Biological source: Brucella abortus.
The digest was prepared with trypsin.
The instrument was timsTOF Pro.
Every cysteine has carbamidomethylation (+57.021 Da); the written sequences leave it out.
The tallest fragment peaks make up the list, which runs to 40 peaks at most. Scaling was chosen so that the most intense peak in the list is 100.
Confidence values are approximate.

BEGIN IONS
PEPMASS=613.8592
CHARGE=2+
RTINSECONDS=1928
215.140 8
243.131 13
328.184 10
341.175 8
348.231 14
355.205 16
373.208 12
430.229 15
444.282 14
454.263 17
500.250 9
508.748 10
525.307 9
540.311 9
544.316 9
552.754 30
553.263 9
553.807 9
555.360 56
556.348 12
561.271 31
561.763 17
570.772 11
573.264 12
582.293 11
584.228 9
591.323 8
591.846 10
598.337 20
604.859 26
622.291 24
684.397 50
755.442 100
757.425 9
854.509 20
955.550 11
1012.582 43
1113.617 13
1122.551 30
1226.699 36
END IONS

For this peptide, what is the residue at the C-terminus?
Arginine (R).

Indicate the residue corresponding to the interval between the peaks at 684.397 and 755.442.
The step is 71.045; alanine (A) has residue mass 71.037 and matches it.

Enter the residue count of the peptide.
The peptide has 12 residues.

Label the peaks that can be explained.
y_5 555.360
y_6 684.397
y_7 755.442
y_8 854.509
y_9 955.550
y_10 1012.582
y_11 1113.617
b_2 215.140
b_4 373.208
b_5-18 454.263
b_6-18 525.307
p-18^2 604.859

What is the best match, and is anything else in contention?
LTGTVAEPILGR (almost certain, 99%)

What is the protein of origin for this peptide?
Phosphoserine phosphatase (serB, Q57CB6), residues 148 to 159.